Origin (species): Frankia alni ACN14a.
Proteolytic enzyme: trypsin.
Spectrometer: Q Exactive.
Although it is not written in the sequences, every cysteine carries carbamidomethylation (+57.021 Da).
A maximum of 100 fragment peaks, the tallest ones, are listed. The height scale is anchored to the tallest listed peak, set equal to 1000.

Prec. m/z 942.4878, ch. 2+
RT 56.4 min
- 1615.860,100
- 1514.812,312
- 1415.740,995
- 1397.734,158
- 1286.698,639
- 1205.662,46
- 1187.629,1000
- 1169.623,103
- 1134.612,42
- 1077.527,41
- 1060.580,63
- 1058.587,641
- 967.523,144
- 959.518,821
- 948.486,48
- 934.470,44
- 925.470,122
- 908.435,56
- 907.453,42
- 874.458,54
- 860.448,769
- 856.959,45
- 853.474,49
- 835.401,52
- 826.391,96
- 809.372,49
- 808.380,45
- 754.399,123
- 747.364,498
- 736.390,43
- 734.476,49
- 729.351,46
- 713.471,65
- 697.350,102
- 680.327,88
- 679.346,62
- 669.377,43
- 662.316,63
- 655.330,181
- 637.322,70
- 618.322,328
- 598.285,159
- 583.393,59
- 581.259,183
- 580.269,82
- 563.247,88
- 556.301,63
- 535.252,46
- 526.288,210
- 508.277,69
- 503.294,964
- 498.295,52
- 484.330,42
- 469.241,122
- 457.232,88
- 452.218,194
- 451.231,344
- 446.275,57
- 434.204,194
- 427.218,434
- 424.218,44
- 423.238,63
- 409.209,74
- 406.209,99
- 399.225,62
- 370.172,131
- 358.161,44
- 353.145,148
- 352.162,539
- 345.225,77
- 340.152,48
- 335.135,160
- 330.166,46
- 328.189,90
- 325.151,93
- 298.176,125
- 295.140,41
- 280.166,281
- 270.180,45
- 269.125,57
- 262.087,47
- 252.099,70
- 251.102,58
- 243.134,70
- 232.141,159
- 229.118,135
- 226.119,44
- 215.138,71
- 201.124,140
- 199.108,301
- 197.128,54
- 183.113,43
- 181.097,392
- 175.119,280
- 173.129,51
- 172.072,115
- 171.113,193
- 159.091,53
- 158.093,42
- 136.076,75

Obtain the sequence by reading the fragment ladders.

A neutral mass of 1882.961 Da follows from the precursor at m/z 942.4878 with charge 2+.

From a start of water plus a proton (19.018), the y ions read from the C-terminal end:
y1 175.119: +156.101 = R
y2 232.141: +57.022 = G
y3 345.225: +113.084 = L/I
y4 446.275: +101.050 = T
y5 503.294: +57.019 = G
y6 618.322: +115.028 = D
y7 747.364: +129.042 = E
y8 860.448: +113.084 = L/I
y9 959.518: +99.070 = V
y10 1058.587: +99.069 = V
y11 1187.629: +129.042 = E
y12 1286.698: +99.069 = V
y13 1415.740: +129.042 = E
y14 1514.812: +99.072 = V
y15 1615.860: +101.048 = T
End of the y ladder to MH+: 268.11 = maybe H + M; order not shown

From a start of one proton (1.007), the b ions read from the N-terminal end:
b2 172.072: +171.065 = maybe G + N; order not shown
b3 269.125: +97.053 = P
b4 370.172: +101.047 = T
b5 469.241: +99.069 = V
b6 598.285: +129.044 = E
b7 697.350: +99.065 = V
b8 826.391: +129.041 = E
b9 925.470: +99.079 = V

So far the sequence reads <gap 171.065>PTVEVEVVLEDGTLGR, with masses in place of the unread parts. L = Leu or Ile.

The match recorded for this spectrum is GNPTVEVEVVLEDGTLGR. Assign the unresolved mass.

The gap of 171.065 is GN, calculated 171.064.
The peptide's calculated mass is 1882.964 Da.

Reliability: 99%
Identified fragments: 158.093 (y1-NH3+), 171.113 (internal LG), 172.072 (b2+), 173.129 (internal TV-CO), 175.119 (y1+), 181.097 (internal PT-H2O), 183.113 (internal TV-H2O), 197.128 (internal TL-H2O), 199.108 (internal PT), 201.124 (internal TV), 215.138 (internal TL), 229.118 (internal VE), 232.141 (y2+), 243.134 (internal LE), 252.099 (b3-NH3+), 269.125 (b3+), 280.166 (internal PTV-H2O), 298.176 (internal PTV), 328.189 (internal VEV), 330.166 (internal TVE), 340.152 (internal EVE-H2O), 345.225 (y3+), 352.162 (b4-H2O+), 353.145 (b4-NH3+), 358.161 (internal EVE), 370.172 (b4+), 427.218 (internal PTVE), 446.275 (y4+), 451.231 (b5-H2O+), 452.218 (b5-NH3+), 457.232 (internal VEVE), 469.241 (b5+), 503.294 (y5+), 526.288 (internal PTVEV), 580.269 (b6-H2O+), 581.259 (b6-NH3+), 598.285 (b6+), 618.322 (y6+), 655.330 (internal PTVEVE), 679.346 (b7-H2O+), 680.327 (b7-NH3+), 697.350 (b7+), 729.351 (y7-H2O+), 747.364 (y7+), 808.380 (b8-H2O+), 809.372 (b8-NH3+), 826.391 (b8+), 856.959 (y16++), 860.448 (y8+), 907.453 (b9-H2O+), 908.435 (b9-NH3+), 925.470 (b9+), 959.518 (y9+), 1058.587 (y10+), 1169.623 (y11-H2O+), 1187.629 (y11+), 1286.698 (y12+), 1397.734 (y13-H2O+), 1415.740 (y13+), 1514.812 (y14+), 1615.860 (y15+)